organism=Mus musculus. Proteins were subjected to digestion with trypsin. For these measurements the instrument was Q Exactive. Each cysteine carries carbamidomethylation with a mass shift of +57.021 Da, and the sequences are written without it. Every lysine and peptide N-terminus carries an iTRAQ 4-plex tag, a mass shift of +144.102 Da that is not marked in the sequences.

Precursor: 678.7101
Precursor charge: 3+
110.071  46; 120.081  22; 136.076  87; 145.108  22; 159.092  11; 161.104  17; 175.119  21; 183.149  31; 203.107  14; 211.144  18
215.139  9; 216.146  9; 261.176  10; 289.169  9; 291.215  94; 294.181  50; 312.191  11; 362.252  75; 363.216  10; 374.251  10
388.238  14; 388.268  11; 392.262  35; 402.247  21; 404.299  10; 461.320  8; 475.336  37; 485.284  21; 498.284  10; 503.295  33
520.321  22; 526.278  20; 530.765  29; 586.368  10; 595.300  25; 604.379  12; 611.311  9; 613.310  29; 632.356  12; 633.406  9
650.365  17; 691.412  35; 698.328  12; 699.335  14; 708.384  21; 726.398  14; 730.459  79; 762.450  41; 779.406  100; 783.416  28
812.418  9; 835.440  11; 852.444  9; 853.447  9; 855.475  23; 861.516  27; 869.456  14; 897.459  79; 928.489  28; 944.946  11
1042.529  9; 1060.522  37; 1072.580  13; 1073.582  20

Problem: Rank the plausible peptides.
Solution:
- AFYSLGNYLVASEIAK (firm)

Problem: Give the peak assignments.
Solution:
291.215	y1
362.252	y2
475.336	y3
604.379	y4
691.412	y5
762.450	y6
861.516	y7
216.146	b1
363.216	b2
526.278	b3
613.310	b4
726.398	b5
783.416	b6
897.459	b7
1060.522	b8
586.368	y4-H2O
294.181	y4-NH3(2+)
595.300	b4-H2O
708.384	b5-H2O
498.284	a3
120.081	immonium F
136.076	immonium Y
145.108	cleaved tag

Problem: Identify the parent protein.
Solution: UMP-CMP kinase 2, mitochondrial (Cmpk2, Q3U5Q7), residues 305 to 320.

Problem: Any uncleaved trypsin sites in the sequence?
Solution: None present.

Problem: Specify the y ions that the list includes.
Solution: y1, y2, y3, y4, y5, y6 and y7.